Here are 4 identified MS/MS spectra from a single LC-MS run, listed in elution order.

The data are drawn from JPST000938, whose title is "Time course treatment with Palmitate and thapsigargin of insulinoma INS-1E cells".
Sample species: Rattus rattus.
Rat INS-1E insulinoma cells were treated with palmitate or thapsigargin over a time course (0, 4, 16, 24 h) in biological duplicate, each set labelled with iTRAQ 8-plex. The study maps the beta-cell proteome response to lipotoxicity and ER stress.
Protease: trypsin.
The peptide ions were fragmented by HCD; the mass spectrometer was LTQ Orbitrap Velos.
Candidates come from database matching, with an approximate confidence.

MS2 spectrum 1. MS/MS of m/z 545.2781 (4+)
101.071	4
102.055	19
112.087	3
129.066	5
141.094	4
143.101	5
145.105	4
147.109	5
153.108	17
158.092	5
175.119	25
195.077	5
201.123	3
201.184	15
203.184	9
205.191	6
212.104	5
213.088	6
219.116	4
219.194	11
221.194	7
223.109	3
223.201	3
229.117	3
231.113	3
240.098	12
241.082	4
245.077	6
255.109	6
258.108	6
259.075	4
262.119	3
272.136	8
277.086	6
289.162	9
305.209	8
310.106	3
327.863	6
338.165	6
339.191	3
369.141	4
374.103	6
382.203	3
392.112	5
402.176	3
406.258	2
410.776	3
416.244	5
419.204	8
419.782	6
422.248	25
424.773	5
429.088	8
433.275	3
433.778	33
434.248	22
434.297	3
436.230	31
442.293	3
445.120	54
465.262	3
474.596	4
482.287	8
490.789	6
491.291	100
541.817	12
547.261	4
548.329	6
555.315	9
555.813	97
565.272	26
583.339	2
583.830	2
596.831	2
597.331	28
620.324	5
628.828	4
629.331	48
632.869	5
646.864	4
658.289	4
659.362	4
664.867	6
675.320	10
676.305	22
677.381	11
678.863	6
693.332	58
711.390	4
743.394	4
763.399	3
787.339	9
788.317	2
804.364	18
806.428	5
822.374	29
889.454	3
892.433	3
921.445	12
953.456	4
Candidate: (+304.21)-EK(+304.21)DEM(+15.99)VEQEFNR
Confidence: 99%
Could also be: none found
Peak annotations:
491.291 → b3 2+
555.813 → b4 2+
693.332 → y5
629.331 → b5 2+
433.778 → b2 2+
436.230 → y3
822.374 → y6
565.272 → y4
175.119 → y1
676.305 → y5-NH3
434.248 → b1
102.055 → immonium E
804.364 → y6-H2O
921.445 → y7
240.098 → internal-EQ-H2O
677.381 → internal-K(+304.21)DE
675.320 → y5-H2O
289.162 → y2
272.136 → y2-NH3
482.287 → b3-H2O 2+
419.204 → y3-NH3
305.209 → tag ion
258.108 → internal-EQ
277.086 → internal-EM(+15.99)
678.863 → b6 2+
245.077 → internal-DE
374.103 → internal-DEM(+15.99)-H2O
548.329 → internal-K(+304.21)D
338.165 → y5-H2O 2+
424.773 → b2-H2O 2+
158.092 → y1-NH3
392.112 → internal-DEM(+15.99)
620.324 → b5-H2O 2+
547.261 → y4-H2O
101.071 → immonium Q
259.075 → internal-EM(+15.99)-H2O
743.394 → b7 2+
659.362 → internal-K(+304.21)DE-H2O
229.117 → internal-VE
262.119 → internal-FN
201.123 → internal-VE-CO
112.087 → immonium R-NH3
406.258 → a1

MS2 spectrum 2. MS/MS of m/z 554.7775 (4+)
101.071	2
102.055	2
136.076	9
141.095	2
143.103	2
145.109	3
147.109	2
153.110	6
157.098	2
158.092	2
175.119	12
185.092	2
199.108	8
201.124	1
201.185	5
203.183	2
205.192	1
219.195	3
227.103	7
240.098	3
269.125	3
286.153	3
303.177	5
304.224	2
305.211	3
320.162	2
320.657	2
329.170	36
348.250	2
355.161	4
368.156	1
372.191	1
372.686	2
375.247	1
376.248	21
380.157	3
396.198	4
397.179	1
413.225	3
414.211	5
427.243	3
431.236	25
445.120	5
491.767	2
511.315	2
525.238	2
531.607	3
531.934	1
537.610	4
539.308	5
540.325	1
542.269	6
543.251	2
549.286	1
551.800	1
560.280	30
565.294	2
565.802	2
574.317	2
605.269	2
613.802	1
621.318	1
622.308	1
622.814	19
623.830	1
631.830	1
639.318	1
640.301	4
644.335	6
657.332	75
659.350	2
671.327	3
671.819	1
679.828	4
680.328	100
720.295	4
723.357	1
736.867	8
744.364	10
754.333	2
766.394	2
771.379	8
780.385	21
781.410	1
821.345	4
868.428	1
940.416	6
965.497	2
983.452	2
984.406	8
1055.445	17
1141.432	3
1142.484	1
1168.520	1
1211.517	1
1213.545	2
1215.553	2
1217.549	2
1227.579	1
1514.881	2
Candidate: (+304.21)-AYTGREFDDLSPEQQR
Confidence: 99%
Could also be: none found
Peak annotations:
680.328 → b9 2+
657.332 → y5
329.170 → y5 2+
560.280 → y4
431.236 → y3
376.248 → b1
780.385 → b11 2+
622.814 → b8 2+
175.119 → y1
744.364 → y6
136.076 → immonium Y
771.379 → b11-H2O 2+
199.108 → internal-PE-CO
736.867 → b10 2+
227.103 → internal-PE
542.269 → y4-H2O
539.308 → b2
303.177 → y2
414.211 → y3-NH3
640.301 → y5-NH3
355.161 → internal-PEQ
286.153 → y2-NH3
305.211 → tag ion
413.225 → y3-H2O
671.327 → b9-H2O 2+
427.243 → b5 2+
372.686 → y6 2+
157.098 → internal-SP-CO
320.657 → y5-NH3 2+
158.092 → y1-NH3
1217.549 → y10-NH3
185.092 → internal-SP
965.497 → b6-NH3
491.767 → b6 2+
511.315 → a2
543.251 → y4-NH3
320.162 → y5-H2O 2+
101.071 → immonium Q
102.055 → immonium E
639.318 → y5-H2O
671.819 → b9-NH3 2+
201.124 → internal-LS

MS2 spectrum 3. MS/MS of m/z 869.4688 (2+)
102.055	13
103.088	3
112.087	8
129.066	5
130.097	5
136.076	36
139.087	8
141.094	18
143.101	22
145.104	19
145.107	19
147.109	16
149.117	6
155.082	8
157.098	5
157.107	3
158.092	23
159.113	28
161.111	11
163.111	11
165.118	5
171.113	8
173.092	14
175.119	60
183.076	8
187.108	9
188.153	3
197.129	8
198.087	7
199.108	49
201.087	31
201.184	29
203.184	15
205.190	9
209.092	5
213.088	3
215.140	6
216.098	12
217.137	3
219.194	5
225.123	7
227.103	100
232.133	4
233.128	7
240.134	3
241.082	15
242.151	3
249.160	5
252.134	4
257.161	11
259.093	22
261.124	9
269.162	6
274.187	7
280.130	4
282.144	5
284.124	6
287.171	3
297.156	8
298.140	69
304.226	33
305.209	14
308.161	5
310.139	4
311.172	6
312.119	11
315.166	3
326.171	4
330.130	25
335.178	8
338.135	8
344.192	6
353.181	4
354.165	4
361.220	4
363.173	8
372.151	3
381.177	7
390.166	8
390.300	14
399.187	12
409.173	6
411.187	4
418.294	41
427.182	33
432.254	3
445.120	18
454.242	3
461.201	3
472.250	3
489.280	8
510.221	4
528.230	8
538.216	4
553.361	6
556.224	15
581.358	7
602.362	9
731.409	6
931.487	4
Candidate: (+304.21)-LYPEAEEIGASVR
Confidence: 99%
Could also be: none found
Peak annotations:
298.140 → internal-PEA
175.119 → y1
418.294 → b1
136.076 → immonium Y
427.182 → internal-PEAE
330.130 → internal-EAE
158.092 → y1-NH3
556.224 → internal-PEAEE
390.300 → a1
305.209 → tag ion
102.055 → immonium E
216.098 → internal-GAS
257.161 → y2-NH3
312.119 → internal-EAE-H2O
602.362 → y6
489.280 → y5
390.166 → internal-YPE
112.087 → immonium R-NH3
581.358 → b2
198.087 → internal-GAS-H2O
274.187 → y2
344.192 → y3-NH3
731.409 → y7
553.361 → a2
361.220 → y3
280.130 → internal-PEA-H2O
931.487 → y9
242.151 → internal-IGA
432.254 → y4
315.166 → internal-GASV
372.151 → internal-YPE-H2O
157.107 → y1-H2O
472.250 → y5-NH3
461.201 → internal-YPEA

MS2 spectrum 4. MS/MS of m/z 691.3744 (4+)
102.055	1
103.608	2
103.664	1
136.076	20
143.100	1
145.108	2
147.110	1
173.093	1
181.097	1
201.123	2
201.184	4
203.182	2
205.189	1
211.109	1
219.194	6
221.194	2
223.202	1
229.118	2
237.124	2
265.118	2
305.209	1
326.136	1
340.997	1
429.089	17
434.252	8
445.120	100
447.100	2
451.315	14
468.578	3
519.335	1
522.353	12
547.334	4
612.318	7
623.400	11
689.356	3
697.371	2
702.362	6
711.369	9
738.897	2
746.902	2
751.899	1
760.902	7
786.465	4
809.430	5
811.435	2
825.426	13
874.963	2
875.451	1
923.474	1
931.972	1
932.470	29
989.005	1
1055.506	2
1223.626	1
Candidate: (+304.21)-EIFDSRGNPTVEVDLYTAK(+304.21)
Confidence: 99%
Could also be: none found
Peak annotations:
932.470 → b14 2+
136.076 → immonium Y
451.315 → y1
825.426 → b12 2+
522.353 → y2
623.400 → y3
711.369 → b10 2+
434.252 → b1
760.902 → b11 2+
612.318 → b8 2+
702.362 → b10-H2O 2+
809.430 → b4
786.465 → y4
547.334 → b2
201.123 → internal-TV
265.118 → internal-YT
229.118 → internal-VE
874.963 → b13 2+
237.124 → internal-YT-CO
1223.626 → b8
751.899 → b11-H2O 2+
211.109 → internal-VE-H2O
875.451 → b13 2+ 13C
305.209 → tag ion
519.335 → a2
102.055 → immonium E
923.474 → b14-H2O 2+
989.005 → b15 2+
173.093 → internal-TA